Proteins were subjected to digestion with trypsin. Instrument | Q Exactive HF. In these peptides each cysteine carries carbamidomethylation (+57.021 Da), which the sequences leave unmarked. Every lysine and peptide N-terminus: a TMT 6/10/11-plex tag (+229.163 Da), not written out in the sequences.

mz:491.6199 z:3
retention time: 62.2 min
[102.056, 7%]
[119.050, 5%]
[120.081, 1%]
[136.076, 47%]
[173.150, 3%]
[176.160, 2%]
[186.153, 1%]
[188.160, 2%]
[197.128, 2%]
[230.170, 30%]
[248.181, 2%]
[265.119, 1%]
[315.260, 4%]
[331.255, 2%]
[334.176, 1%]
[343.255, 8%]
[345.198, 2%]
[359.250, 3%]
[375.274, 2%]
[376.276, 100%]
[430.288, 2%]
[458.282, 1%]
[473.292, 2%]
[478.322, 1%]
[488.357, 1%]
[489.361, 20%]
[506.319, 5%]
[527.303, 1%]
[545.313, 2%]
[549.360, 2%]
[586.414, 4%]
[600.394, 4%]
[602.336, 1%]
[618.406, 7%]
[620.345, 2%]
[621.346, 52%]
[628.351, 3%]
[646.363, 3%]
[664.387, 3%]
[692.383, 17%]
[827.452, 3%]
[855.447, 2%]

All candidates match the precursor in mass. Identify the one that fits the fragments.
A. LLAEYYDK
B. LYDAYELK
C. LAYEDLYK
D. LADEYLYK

Candidate B. Matched b and y ions: 2 for A, 8 for B, 2 for C and 2 for D.

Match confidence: 0.99
Marked peaks:
imm(E): 102.06
imm(Y): 136.08
whole tag: 230.17
a1: 315.26
b1: 343.26
y1-NH3: 359.25
y1: 376.28
a2: 478.32
y2: 489.36
b2: 506.32
y3-H2O: 600.39
y3: 618.41
b3: 621.35
a4: 664.39
b4: 692.38
a5: 827.45
b5: 855.45